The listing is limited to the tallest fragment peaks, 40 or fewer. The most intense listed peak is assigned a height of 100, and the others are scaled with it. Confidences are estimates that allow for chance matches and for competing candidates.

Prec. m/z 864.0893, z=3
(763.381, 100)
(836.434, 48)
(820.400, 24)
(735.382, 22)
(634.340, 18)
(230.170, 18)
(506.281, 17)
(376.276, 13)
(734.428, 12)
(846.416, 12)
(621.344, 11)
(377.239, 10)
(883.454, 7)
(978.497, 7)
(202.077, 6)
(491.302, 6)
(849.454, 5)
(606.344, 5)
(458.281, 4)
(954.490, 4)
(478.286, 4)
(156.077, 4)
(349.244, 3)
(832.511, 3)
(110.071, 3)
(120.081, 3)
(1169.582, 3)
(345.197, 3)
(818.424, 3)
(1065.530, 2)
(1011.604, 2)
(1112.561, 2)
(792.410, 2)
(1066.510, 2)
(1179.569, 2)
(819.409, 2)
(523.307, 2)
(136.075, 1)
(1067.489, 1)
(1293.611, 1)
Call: [+229.1629]-DLYIN[+0.9840]ESNNQGGTAFNMDK[+229.1629], 0.99
Modifications: a TMT 6/10/11-plex tag on the N-terminus, deamidation on N5 and a TMT 6/10/11-plex tag on K19
Calculated monoisotopic mass: 2589.2423 Da
Mass error: +1.5 ppm
Bonds covered: 15 of 18
Observed mass: 2589.246 Da
Labelled peaks:
- 376.276: y1
- 491.302: y2
- 883.454: y5
- 954.490: y6
- 1112.561: y8
- 1169.582: y9
- 345.197: b1
- 458.281: b2
- 621.344: b3
- 734.428: b4
- 849.454: b5
- 978.497: b6
- 1065.530: b7
- 1179.569: b8
- 1293.611: b9
- 120.081: F immonium
- 136.075: Y immonium
- 230.170: whole tag

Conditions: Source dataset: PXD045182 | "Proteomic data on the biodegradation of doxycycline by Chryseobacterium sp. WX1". Organism of origin: Chryseobacterium sp. P567. Conditions of this sample: strain: WX1; material: cells; time: 24 h; medium: doxycycline degradation medium. Digestion was done with trypsin. The spectra come from Orbitrap Exploris 480, and fragmentation was by HCD.